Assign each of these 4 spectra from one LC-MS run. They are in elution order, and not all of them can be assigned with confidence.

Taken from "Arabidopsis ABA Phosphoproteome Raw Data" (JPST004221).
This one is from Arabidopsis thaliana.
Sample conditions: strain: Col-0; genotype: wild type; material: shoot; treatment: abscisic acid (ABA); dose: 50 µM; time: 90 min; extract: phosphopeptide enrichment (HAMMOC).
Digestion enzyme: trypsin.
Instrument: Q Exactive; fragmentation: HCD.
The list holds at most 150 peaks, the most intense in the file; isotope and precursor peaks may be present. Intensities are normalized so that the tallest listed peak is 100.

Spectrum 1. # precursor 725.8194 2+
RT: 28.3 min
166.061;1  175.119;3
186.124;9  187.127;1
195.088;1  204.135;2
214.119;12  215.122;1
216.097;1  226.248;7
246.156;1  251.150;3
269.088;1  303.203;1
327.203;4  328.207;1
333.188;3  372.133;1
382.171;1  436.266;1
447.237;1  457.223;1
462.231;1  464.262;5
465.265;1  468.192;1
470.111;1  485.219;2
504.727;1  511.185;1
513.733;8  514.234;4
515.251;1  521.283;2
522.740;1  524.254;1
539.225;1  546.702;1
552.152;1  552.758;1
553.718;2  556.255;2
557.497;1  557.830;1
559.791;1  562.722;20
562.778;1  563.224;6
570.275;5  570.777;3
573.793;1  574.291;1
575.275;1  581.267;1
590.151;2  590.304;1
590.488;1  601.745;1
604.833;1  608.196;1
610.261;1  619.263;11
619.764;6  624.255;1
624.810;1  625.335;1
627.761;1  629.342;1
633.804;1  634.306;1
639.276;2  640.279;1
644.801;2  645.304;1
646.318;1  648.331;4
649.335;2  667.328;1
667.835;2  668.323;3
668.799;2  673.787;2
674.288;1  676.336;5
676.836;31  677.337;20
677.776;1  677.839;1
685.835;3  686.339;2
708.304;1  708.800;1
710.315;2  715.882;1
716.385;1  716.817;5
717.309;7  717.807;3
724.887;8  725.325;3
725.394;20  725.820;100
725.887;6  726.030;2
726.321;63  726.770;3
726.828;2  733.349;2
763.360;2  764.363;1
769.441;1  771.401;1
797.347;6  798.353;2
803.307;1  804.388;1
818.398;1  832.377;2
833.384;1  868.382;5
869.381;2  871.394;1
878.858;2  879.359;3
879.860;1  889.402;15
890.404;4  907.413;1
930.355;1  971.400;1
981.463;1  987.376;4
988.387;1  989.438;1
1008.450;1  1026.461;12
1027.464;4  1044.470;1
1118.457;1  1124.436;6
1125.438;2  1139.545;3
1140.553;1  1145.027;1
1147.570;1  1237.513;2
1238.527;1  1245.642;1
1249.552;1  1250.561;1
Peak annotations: parent++ = 725.82; parent++ 13C = 726.32; parent-H3PO4++ = 676.84; parent-H3PO4++ 13C = 677.34; y10++ = 562.72; y9-H3PO4 = 889.40; b2 = 214.12; y10-H3PO4 = 1026.46; y11++ = 619.26; a2 = 186.12; y10-H3PO4++ = 513.73; parent-NH3++ = 717.31; y10++ 13C = 563.22; y11++ 13C = 619.76; y10 = 1124.44; b4 = 464.26; y11-H3PO4++ = 570.28; parent-H2O++ = 716.82; b3 = 327.20; y9 = 987.38; y10-H3PO4 13C = 1027.46; y6 = 648.33; y10-H3PO4++ 13C = 514.23; y9-H3PO4 13C = 890.40; y11-H3PO4++ 13C = 570.78; parent-NH3++ 13C = 717.81; y11-H3PO4 = 1139.55; y3 = 333.19; y1 = 175.12; internal IH = 251.15; y6 13C = 649.34; y7 = 763.36; y12++ = 668.80; y10 13C = 1125.44; parent++ 13C2 = 726.83; y11 = 1237.51; y8-H3PO4 = 832.38; b5 = 521.28; y10-H2O++ = 553.72; b7 = 803.31; y8 = 930.36; y9 13C = 988.39; y4 = 462.23; internal HG = 195.09; b6-H3PO4 = 590.30; b10 = 1118.46; a4 = 436.27; parent-H3PO4++ 13C2 = 677.84; y11-H3PO4 13C = 1140.55; y11 13C = 1238.53; b2 13C = 215.12; a2 13C = 187.13; y2 = 246.16; b4-NH3 = 447.24; y8-H3PO4 13C = 833.38; b4 13C = 465.27; b9-H2O = 971.40; y7 13C = 764.36; y11-H2O++ = 610.26; b3 13C = 328.21
Call: NVIHGS[Phospho]DSVESAR - 0.99

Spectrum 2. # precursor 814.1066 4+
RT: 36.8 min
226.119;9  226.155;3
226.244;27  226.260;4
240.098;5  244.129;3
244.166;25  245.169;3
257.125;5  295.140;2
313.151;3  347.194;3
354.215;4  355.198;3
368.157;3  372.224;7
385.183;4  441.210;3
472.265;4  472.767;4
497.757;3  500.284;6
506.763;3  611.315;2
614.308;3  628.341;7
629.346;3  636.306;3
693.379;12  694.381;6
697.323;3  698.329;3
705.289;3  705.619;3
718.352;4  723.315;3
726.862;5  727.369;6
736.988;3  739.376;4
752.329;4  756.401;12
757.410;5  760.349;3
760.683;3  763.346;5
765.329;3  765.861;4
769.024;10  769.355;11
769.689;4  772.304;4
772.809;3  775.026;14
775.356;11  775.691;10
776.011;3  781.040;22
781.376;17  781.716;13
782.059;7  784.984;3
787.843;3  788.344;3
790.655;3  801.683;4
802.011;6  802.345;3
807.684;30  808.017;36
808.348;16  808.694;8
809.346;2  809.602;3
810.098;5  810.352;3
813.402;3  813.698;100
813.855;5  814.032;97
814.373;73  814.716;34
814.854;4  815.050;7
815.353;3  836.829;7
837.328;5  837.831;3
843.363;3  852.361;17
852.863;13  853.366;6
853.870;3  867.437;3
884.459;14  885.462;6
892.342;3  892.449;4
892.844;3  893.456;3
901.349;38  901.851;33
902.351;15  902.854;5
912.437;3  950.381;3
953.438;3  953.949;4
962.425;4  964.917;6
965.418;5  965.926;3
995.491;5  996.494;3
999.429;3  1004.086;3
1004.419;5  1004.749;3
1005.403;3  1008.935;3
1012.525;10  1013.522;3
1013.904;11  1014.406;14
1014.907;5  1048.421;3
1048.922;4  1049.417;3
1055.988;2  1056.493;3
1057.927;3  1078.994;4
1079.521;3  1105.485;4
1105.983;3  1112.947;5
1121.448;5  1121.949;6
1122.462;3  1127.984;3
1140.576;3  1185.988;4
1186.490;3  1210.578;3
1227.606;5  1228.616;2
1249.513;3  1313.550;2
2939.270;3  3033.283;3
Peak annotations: b14++ = 901.35; b14++ 13C = 901.85; y2 = 244.17; b14-H3PO4++ = 852.36; b14++ 13C2 = 902.35; y7 = 884.46; b16++ 13C = 1014.41; b14-H3PO4++ 13C = 852.86; y6 = 756.40; b16++ = 1013.90; y8 = 1012.53; b2-H2O = 226.12; y5 = 628.34; y3 = 372.22; b13++ = 836.83; y4 = 500.28; b18++ 13C = 1121.95; y7 13C = 885.46; b16-H3PO4++ = 964.92; b14-H3PO4++ 13C2 = 853.37; y12++ 13C = 727.37; internal QQ = 257.13; b13++ 13C = 837.33; b24+++ 13C = 1004.42; y12++ = 726.86; y6 13C = 757.41; b16-H3PO4++ 13C = 965.42; y10 = 1227.61; b18++ = 1121.45; y8-NH3 = 995.49; b16++ 13C2 = 1014.91; b14++ 13C3 = 902.85; internal QQQ = 385.18; y3-H2O = 354.22; b12++ = 772.30; y12-NH3++ = 718.35; b17-H2O++ 13C = 1048.92; y16-NH3++ = 962.43; y6-NH3 = 739.38; b17+++ = 705.29; y8 13C = 1013.52; y5 13C = 629.35; internal PQSQ = 441.21; b14-H2O++ 13C = 892.84; y3-NH3 = 355.20; y2 13C = 245.17; b19+++ = 790.66; y8++ = 506.76; parent-H2O++++ = 809.60; b14-H2O++ = 892.34; y10++ = 614.31; internal PQS = 313.15; b16-H3PO4++ 13C2 = 965.93; y7-NH3 = 867.44; y9 = 1140.58; b17-H2O++ = 1048.42; b17+++ 13C = 705.62; b12++ 13C = 772.81; b24+++ = 1004.09; b13-H3PO4++ = 787.84; y2-H2O = 226.16; y10-NH3 = 1210.58; b12-H3PO4++ = 723.32; b2 = 244.13; b13-H3PO4++ 13C = 788.34; internal PQSQQQ = 697.32; b20++ = 1249.51; b24+++ 13C2 = 1004.75; b14-H3PO4++ 13C3 = 853.87; b17-H2O++ 13C2 = 1049.42; y8-NH3 13C = 996.49; b13++ 13C2 = 837.83; y5-NH3 = 611.32; internal PQS-H2O = 295.14; b10 = 1313.55; y10 13C = 1228.62
Call: KDFENLRQDS[Phospho]DDEEPQSQQQQQQQPK - 0.99

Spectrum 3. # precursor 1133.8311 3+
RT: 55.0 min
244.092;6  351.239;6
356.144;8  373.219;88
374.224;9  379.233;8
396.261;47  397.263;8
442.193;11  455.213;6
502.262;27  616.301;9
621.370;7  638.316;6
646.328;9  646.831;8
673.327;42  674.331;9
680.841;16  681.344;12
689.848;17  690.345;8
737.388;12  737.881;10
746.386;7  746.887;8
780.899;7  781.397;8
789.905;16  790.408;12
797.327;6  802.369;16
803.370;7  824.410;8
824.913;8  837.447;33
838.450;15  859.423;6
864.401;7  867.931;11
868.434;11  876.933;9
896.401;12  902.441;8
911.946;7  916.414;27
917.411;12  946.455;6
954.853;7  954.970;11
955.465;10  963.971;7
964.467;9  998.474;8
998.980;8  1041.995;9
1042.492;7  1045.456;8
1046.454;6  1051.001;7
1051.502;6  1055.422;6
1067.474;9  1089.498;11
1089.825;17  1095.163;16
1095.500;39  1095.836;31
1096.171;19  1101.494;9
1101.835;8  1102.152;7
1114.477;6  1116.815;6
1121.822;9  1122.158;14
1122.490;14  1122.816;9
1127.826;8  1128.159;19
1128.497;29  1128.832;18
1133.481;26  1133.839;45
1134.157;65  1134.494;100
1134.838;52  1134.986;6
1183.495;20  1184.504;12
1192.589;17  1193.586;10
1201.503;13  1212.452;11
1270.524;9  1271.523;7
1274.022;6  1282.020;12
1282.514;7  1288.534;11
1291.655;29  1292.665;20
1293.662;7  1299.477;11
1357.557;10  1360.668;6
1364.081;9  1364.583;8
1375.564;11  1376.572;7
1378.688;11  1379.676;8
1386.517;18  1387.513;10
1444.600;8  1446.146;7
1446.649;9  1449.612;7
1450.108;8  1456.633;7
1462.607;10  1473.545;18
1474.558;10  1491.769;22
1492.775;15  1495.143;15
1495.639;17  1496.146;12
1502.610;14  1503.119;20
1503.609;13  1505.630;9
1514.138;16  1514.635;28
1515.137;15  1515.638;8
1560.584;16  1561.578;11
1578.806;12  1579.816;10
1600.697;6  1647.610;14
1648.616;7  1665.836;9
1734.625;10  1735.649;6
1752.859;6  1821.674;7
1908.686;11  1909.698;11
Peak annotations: y3 = 373.22; b4 = 396.26; y6 = 673.33; b8 = 837.45; parent-NH3+++ 13C = 1128.50; b12 = 1291.66; b29++ 13C = 1514.64; y8 = 916.41; y4 = 502.26; b14 = 1491.77; y28++ 13C = 1503.12; b12 13C = 1292.67; parent-NH3+++ = 1128.16; y12 = 1386.52; y13 = 1473.55; parent-NH3+++ 13C2 = 1128.83; b11 = 1192.59; b13++ = 689.85; b13-H2O++ = 680.84; b29++ = 1514.14; b15++ = 789.91; y14 = 1560.58; y7 = 802.37; b29++ 13C2 = 1515.14; b14 13C = 1492.78; b8 13C = 838.45; y15 = 1647.61; y28++ = 1502.61; y28++ 13C2 = 1503.61; y11-H3PO4 = 1201.50; y8 13C = 917.41; b15 = 1578.81; b13-H2O++ 13C = 681.34; b14-H2O++ = 737.39; y24++ = 1282.02; b15++ 13C = 790.41; y13-H3PO4 = 1375.56; y12-H3PO4 = 1288.53; y18 13C = 1909.70; y10 = 1212.45; b17-H2O++ = 867.93; y14 13C = 1561.58; b19-H2O++ = 954.97; y11 = 1299.48; y18 = 1908.69; b13 = 1378.69; internal PQSE = 442.19; b17-H2O++ 13C = 868.43; b14-NH3++ = 737.88; y12 13C = 1387.51; y14-H3PO4 = 1462.61; b19-H2O++ 13C = 955.47; y13 13C = 1474.56; y16 = 1734.63; b15 13C = 1579.82; b11 13C = 1193.59; y6 13C = 674.33; b21-H2O++ = 1042.00; y3 13C = 374.22; b12++ = 646.33; b17++ = 876.93; b19++ 13C = 964.47; b29-NH3++ = 1505.63; b26++ = 1364.08; b16 = 1665.84; y5 = 616.30; b4 13C = 397.26; y9 = 1045.46; b28++ 13C = 1450.11; b15-NH3++ = 781.40; b14++ 13C = 746.89; b16-H2O++ = 824.41; b13++ 13C = 690.35; b26++ 13C = 1364.58; b29++ 13C3 = 1515.64; internal EPE = 356.14; b4-NH3 = 379.23; parent-H2O+++ = 1127.83; b20-H2O++ = 998.47; b20-H2O++ 13C = 998.98; b12++ 13C = 646.83; b16-H2O++ 13C = 824.91; b18-NH3++ = 911.95; y17 = 1821.67; b12 13C2 = 1293.66; b19++ = 963.97; b15-H2O++ = 780.90; y24++ 13C = 1282.51; y7 13C = 803.37; y15 13C = 1648.62; y18++ = 954.85; b28++ = 1449.61; b21++ = 1051.00; b21-H2O++ 13C = 1042.49; b6 = 621.37; b14++ = 746.39; y13-H3PO4 13C = 1376.57; internal PVPQSE = 638.32; y9 13C = 1046.45; internal EN = 244.09; b17 = 1752.86; internal PEEV = 455.21; b13-H2O = 1360.67; b21++ 13C = 1051.50; y10-H3PO4 = 1114.48
Call: KAPVPQSEPEEVSLSSSSSSSSS[Phospho]ENEGNEPTR - 0.98

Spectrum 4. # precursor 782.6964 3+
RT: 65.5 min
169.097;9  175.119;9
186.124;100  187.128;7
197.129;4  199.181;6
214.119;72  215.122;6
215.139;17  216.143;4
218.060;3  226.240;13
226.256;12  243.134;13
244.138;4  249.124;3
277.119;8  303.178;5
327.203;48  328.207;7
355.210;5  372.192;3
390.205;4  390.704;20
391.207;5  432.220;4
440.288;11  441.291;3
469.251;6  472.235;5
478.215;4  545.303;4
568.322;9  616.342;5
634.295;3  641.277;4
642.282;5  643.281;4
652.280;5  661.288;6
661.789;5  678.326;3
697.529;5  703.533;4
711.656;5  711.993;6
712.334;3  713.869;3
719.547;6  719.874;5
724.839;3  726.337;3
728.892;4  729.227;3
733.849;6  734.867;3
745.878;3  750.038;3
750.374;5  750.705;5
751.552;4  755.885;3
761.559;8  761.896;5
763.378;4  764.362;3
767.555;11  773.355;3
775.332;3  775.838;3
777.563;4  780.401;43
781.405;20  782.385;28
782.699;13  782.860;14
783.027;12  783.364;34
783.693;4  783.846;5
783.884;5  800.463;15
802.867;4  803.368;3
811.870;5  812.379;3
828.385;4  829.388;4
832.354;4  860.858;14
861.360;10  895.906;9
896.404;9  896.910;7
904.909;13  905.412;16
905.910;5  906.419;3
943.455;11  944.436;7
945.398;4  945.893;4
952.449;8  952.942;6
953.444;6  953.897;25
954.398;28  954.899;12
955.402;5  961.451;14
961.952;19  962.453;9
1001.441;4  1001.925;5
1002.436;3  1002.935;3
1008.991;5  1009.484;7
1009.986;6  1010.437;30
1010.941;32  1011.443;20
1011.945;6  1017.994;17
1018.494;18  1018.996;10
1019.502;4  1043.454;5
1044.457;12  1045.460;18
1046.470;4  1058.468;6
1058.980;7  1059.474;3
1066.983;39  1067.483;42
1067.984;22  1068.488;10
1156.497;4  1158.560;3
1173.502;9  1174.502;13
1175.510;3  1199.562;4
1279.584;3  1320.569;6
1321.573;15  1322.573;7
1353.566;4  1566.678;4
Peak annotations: a2 = 186.12; b2 = 214.12; b3 = 327.20; y7 = 780.40; y18++ 13C = 1067.48; y18++ = 1066.98; y17++ 13C = 1010.94; y17++ = 1010.44; y16++ 13C = 954.40; y16++ = 953.90; y18++ 13C2 = 1067.98; y7++ = 390.70; y7 13C = 781.41; y17++ 13C2 = 1011.44; y17-H3PO4++ 13C = 961.95; y18-H3PO4++ 13C = 1018.49; y18-H3PO4++ = 1017.99; y16-H3PO4++ 13C = 905.41; y17-H3PO4++ = 961.45; y15++ = 860.86; parent+++ = 782.70; y16-H3PO4++ = 904.91; y16++ 13C2 = 954.90; parent+++ 13C = 783.03; y8 = 943.46; b4 = 440.29; y15++ 13C = 861.36; y18-H3PO4++ 13C2 = 1019.00; y18++ 13C3 = 1068.49; y17-H3PO4++ 13C2 = 962.45; y5 = 568.32; b3 13C = 328.21; a2 13C = 187.13; b2 13C = 215.12; y18+++ 13C = 711.99; y4 = 469.25; y17++ 13C3 = 1011.95; y18-NH3++ = 1058.47; y15-H3PO4++ = 811.87; parent-H3PO4+++ 13C = 750.37; y17-NH3++ = 1001.93; y8++ = 472.24; y3 = 355.21; y16-H3PO4++ 13C2 = 905.91; y7++ 13C = 391.21; parent-H3PO4+++ 13C2 = 750.71; y18+++ = 711.66; y16++ 13C3 = 955.40; y17-H2O++ = 1001.44; y7-NH3 = 763.38; b13 = 1566.68; y18-H3PO4++ 13C3 = 1019.50; y16-H3PO4++ 13C3 = 906.42; y13++ 13C = 775.84; parent-H3PO4+++ = 750.04; y15-H3PO4++ 13C = 812.38; y13-H3PO4++ = 726.34; y18+++ 13C2 = 712.33; y10 = 1158.56; y13++ = 775.33; internal PDVNHA = 634.30; b4 13C = 441.29
Call: NVIIWGNHS[Phospho]SSQYPDVNHAK - 0.50; NVIIWGNHSS[Phospho]SQYPDVNHAK - 0.40; NVIIWGNHSSS[Phospho]QYPDVNHAK - 0.05
Same sequence; the site is what is uncertain.
Another precursor seems to contribute: ELFETDSVYDSEK (2+), giving b2 = 243.13; b3 = 390.21; y4 = 478.22; y5 = 641.28; y9 = 1043.45